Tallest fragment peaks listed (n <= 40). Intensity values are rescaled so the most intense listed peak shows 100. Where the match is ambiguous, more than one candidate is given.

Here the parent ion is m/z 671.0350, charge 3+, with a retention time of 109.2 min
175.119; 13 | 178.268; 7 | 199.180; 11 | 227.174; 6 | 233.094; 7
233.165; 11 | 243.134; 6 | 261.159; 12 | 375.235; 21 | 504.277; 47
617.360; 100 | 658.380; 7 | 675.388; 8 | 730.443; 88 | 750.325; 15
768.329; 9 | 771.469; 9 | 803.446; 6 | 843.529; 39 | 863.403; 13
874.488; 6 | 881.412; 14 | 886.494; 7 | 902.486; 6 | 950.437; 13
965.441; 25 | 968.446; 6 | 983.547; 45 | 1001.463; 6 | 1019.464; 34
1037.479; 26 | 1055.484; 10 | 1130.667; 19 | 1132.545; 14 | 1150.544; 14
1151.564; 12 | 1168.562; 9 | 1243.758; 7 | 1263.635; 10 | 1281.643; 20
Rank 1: EMELQHLSSLLIIESIR, 99%
Modified residues: none | Chemical formula: C88H151N23O28S | Theoretical neutral mass: 2010.0820 Da | Mass error: +0.6 ppm | Intensity explained: 71% | Backbone bonds with an ion: 10 of 16 | Stretches of unproven order: E1-H6, S15-I16
Matched peaks: [(175.119, "y_1"), (199.180, "internal LL-CO"), (227.174, "internal LL"), (233.094, "a_2"), (243.134, "internal EL"), (375.235, "y_3"), (504.277, "y_4"), (617.360, "y_5"), (730.443, "y_6"), (750.325, "b_6-H2O"), (768.329, "b_6"), (843.529, "y_7"), (863.403, "b_7-H2O"), (881.412, "b_7"), (950.437, "b_8-H2O"), (968.446, "b_8"), (1037.479, "b_9-H2O"), (1055.484, "b_9"), (1130.667, "y_10"), (1150.544, "b_10-H2O"), (1168.562, "b_10"), (1243.758, "y_11"), (1263.635, "b_11-H2O"), (1281.643, "b_11")]

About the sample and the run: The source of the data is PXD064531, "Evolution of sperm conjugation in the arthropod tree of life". Spermatostyles microdissected from seminal vesicles, sperm removed, solubilised in Laemmli buffer, separated by SDS-PAGE into 4 slices, in-gel trypsin digestion; nanoLC C18 90 min gradient on Orbitrap Fusion Lumos, data-dependent top-20 CID MS/MS. Conditions of this sample: organism: Cuerna striata; material: spermatostyles (pooled from several males); extract: SDS-PAGE gel slice, in-gel tryptic digest; fraction: gel slice 2. Cleavage enzyme: trypsin. The data come from Orbitrap Fusion Lumos.